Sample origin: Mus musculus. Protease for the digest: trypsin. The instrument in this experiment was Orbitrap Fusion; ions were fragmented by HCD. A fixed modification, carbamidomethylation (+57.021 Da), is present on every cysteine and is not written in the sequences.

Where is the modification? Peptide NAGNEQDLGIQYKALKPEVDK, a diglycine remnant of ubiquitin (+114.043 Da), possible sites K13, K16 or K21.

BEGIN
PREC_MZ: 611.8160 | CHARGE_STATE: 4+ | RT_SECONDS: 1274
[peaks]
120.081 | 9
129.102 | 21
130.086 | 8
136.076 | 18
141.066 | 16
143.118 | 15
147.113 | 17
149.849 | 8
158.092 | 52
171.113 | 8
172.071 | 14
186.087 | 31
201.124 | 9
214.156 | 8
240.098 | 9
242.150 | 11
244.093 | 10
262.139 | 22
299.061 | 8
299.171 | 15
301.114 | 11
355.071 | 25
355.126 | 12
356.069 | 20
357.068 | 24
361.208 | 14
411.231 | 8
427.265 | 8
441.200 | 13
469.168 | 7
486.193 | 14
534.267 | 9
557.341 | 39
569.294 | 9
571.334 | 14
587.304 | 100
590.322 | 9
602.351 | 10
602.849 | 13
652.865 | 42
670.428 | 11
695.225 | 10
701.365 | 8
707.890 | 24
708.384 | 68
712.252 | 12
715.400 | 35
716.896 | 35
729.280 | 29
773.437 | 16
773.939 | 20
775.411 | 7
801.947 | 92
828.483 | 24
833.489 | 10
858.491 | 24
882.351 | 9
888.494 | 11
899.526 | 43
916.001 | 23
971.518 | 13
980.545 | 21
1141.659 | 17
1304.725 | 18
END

Answer: K13 (NAGNEQDLGIQYK(+114.04)ALKPEVDK). K13 accounts for y6 at 715.400, y7 at 828.483 and y8 at 899.526, which K16 cannot do. The signal assigned to y5 at 587.304, y6 at 715.400 and y8 at 899.526 is compatible with K13 and not with K21.

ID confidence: 99%
Matched peaks:
587.30: y5
801.95: y13++
708.38: y11-NH3++
158.09: a2
899.53: y8
652.87: y10++
715.40: y6
716.90: y11++
186.09: b2
729.28: b7
707.89: y11-H2O++
858.49: y14++
828.48: y7
916.00: y15++
262.14: y2
129.10: y1-H2O
773.94: y12++ isotope
136.08: immonium Y
1304.73: y10
147.11: y1
1141.66: y9
773.44: y12++
143.12: int. LG-CO
299.17: int. GIQ
486.19: b5
571.33: y9++
361.21: y3
172.07: int. GN
441.20: int. PEVD
971.52: y16-NH3++
712.25: b7-NH3
301.11: int. GNE
242.15: int. IQ
244.09: int. NE
569.29: y5-H2O
882.35: b9-NH3
534.27: int. QYK(+114.04)
214.16: int. IQ-CO
427.27: int. K(+114.04)AL
130.09: y1-NH3
171.11: int. LG
469.17: b5-NH3